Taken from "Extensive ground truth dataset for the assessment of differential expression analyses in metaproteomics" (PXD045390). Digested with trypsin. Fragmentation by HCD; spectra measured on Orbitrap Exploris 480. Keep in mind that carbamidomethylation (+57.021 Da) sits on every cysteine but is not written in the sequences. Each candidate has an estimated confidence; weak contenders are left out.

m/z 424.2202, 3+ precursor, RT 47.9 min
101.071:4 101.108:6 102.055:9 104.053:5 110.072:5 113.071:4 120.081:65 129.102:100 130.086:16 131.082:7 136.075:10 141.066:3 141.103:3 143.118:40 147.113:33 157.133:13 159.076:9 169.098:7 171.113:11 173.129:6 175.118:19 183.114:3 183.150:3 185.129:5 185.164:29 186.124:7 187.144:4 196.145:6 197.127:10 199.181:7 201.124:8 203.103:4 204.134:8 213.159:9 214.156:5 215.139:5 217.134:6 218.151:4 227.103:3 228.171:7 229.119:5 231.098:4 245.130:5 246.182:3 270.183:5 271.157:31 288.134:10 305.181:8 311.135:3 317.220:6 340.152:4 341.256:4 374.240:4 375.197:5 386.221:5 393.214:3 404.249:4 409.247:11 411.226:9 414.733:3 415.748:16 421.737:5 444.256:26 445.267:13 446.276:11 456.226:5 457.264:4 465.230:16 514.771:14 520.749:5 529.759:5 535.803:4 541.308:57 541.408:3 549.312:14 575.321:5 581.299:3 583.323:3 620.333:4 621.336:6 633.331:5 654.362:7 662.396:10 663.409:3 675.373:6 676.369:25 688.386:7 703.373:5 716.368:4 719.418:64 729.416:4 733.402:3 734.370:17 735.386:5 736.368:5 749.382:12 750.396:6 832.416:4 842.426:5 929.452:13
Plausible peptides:
1. LVESGMAHEIGK: confident, 99%
Modified residues: none
Elemental formula: C54H91N15O18S
Monoisotopic mass: 1269.6387 Da
Backbone bonds with an ion: 8 of 11
Source protein: GntR family transcriptional regulator (RL2610, Q1MG25)
Organism: Rhizobium johnstonii
Ions assigned:
- y_1, 147.113
- y_2, 204.134
- y_3, 317.220
- y_5, 583.323
- y_6, 654.362
- y_8, 842.426
- y_9, 929.452
- y_9^2, 465.230
- y_10^2, 529.759
- b_2, 213.159
- y_1-H2O, 129.102
- y_1-NH3, 130.086
- y_2-H2O, 186.124
- y_9-H2O^2, 456.226
- y_10-H2O^2, 520.749
- b_4-H2O, 411.226
- a_2, 185.164
- K immonium, 101.108
- E immonium, 102.055
- M immonium, 104.053
- H immonium, 110.072